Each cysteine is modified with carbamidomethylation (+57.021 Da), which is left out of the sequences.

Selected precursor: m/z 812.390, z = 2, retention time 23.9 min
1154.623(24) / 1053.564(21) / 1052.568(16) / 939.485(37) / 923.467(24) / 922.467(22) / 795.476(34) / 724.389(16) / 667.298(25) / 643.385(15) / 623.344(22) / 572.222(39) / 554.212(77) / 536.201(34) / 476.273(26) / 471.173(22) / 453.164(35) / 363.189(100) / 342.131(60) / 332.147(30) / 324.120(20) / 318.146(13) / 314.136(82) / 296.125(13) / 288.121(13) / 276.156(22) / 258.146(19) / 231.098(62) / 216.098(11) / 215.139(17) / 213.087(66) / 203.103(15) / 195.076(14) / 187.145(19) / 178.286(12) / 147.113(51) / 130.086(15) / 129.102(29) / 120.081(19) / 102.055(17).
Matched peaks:
* 147.113 = y1 +K
* 276.156 = y2 +E
* 363.189 = y3 +S
* 476.273 = y4 +L
* 623.344 = y5 +F
* 724.389 = y6 +T
* 939.485 = y8 +QS
* 1052.568 = y9 +L
* 342.131 = b3 +[Gln->pyro-Glu]-QET
* 471.173 = b4 +E
* 572.222 = b5 +T
* 129.102 = y1-18
* 130.086 = y1-17
* 258.146 = y2-18
* 324.120 = b3-18
* 453.164 = b4-18
* 554.212 = b5-18
* 667.298 = b6-18
* 213.087 = a2
* 314.136 = a3
* 187.145 = int TL-28
* 203.103 = int ET-28
* 215.139 = int TL
* 216.098 = int QS
* 231.098 = int ET
* 332.147 = int TET
* 102.055 = immonium E
* 120.081 = immonium F
* 1053.564 = y9 13C
Interpretation: [Gln->pyro-Glu]-QETETLQSTFLSEK
Reliability: probable
PTMs: cyclisation to pyroglutamate on the N-terminus
Chemical formula: C70H110N16O28
Theoretical neutral mass: 1622.7675 Da
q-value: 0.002
Precursor neutral mass: 1622.765 Da

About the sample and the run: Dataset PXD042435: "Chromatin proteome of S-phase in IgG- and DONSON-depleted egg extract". The sample derives from Xenopus laevis. Sample conditions: material: egg extract replicating chromatin; fraction: band 02. enzyme=trypsin. Acquisition instrument: Orbitrap Fusion Lumos.